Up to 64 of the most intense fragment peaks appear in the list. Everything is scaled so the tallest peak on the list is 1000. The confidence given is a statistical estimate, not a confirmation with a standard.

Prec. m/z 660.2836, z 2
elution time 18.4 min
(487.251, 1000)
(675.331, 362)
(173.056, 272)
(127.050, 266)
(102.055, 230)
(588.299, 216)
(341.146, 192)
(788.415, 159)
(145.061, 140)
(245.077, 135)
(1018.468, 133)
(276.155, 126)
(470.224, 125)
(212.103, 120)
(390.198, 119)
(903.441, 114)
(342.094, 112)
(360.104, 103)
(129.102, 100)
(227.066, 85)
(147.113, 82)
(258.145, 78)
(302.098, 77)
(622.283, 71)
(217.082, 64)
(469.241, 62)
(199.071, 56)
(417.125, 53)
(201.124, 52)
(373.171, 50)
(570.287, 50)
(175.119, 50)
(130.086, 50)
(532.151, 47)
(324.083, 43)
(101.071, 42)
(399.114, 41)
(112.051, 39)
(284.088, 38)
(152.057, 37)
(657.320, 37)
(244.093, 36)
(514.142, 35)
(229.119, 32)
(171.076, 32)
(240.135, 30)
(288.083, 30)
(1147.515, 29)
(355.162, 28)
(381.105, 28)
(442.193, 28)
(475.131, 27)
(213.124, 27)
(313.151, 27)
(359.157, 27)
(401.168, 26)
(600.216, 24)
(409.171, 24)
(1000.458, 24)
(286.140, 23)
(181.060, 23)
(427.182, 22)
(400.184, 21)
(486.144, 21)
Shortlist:
- GDEDDLSTPNEK	0.99
Calculated monoisotopic mass: 1318.5525 Da
Precursor error: +0.1 ppm
Source protein: Aspartate--tRNA ligase, cytoplasmic (DARS1, P14868)
Residues: 363-374
Precursor neutral mass: 1318.553 Da
Fragment matches:
(487.251, 1000) y4
(675.331, 362) y6
(173.056, 272) b2
(127.050, 266) ?
(102.055, 230) Imm-E
(588.299, 216) y5
(341.146, 192) PNE internal
(788.415, 159) y7
(145.061, 140) a2
(245.077, 135) DE internal
(1018.468, 133) y9
(276.155, 126) y2
(470.224, 125) y4-NH3
(212.103, 120) PN internal
(390.198, 119) y3
(903.441, 114) y8
(342.094, 112) DED-H2O internal
(360.104, 103) DED internal
(129.102, 100) y1-H2O
(227.066, 85) DE-H2O internal
(147.113, 82) y1
(258.145, 78) y2-H2O
(302.098, 77) b3
(622.283, 71) ?
(217.082, 64) DE-CO internal
(469.241, 62) y4-H2O
(199.071, 56) ?
(417.125, 53) b4
(201.124, 52) LS internal
(373.171, 50) y3-NH3
(570.287, 50) y5-H2O
(175.119, 50) ?
(130.086, 50) y1-NH3
(532.151, 47) b5
(324.083, 43) ?
(101.071, 42) ?
(399.114, 41) b4-H2O
(112.051, 39) ?
(284.088, 38) b3-H2O
(152.057, 37) ?
(657.320, 37) y6-H2O
(244.093, 36) NE internal
(514.142, 35) b5-H2O
(229.119, 32) DL internal
(171.076, 32) ?
(240.135, 30) ?
(288.083, 30) ?
(1147.515, 29) y10
(355.162, 28) ?
(381.105, 28) ?
(442.193, 28) TPNE internal
(475.131, 27) DEDD internal
(213.124, 27) ?
(313.151, 27) TPN internal
(359.157, 27) ?
(401.168, 26) ?
(600.216, 24) ?
(409.171, 24) ?
(1000.458, 24) y9-H2O
(286.140, 23) STP internal
(181.060, 23) ?
(427.182, 22) ?
(400.184, 21) STPN internal
(486.144, 21) ?

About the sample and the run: Biological source: Homo sapiens. The sample: clinical group: histologically normal; time: adult; material: adrenal gland; extract: basic reversed-phase peptide fractionation; method: basic reversed-phase fractionation, LTQ Orbitrap Velos; fraction: 20. Tandem mass spectra were obtained by HCD.